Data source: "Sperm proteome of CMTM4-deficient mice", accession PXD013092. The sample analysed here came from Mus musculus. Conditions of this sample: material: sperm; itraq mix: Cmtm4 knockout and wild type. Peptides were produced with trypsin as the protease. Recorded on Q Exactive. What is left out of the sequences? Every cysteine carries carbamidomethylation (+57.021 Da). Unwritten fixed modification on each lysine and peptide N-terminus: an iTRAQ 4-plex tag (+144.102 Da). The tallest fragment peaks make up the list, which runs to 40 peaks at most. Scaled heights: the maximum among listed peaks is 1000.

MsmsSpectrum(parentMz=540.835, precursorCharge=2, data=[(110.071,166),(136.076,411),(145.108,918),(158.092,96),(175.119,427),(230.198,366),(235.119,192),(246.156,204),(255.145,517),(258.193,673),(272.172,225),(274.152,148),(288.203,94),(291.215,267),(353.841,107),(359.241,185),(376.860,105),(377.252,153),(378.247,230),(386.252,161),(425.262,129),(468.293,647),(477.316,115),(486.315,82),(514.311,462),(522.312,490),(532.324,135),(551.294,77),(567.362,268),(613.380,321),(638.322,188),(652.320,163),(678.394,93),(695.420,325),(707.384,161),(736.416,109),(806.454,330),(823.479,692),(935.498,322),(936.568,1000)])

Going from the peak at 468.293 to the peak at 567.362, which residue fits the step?
The gap comes to 99.069. The residue that fits is valine (V), residue mass 99.068.

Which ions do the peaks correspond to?
175.12 = y1 +R, 272.17 = y2 +P, 468.29 = y4 +PV, 567.36 = y5 +V, 695.42 = y6 +Q, 823.48 = y7 +Q, 258.19 = b1 +L, 386.25 = b2 +Q, 514.31 = b3 +Q, 613.38 = b4 +V, 158.09 = y1-NH3, 255.15 = y2-NH3, 678.39 = y6-NH3, 806.45 = y7-NH3, 230.20 = a1, 486.32 = a3, 532.32 = parent-NH3^2+, 145.11 = tag ion

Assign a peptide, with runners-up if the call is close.
LQQVPVPR
How sure: 0.99

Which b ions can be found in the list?
b1, b2, b3 and b4.

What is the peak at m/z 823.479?
m/z: 823.479 | Ion: y7 | Description: the last 7 residues (QQVPVPR), charge 1+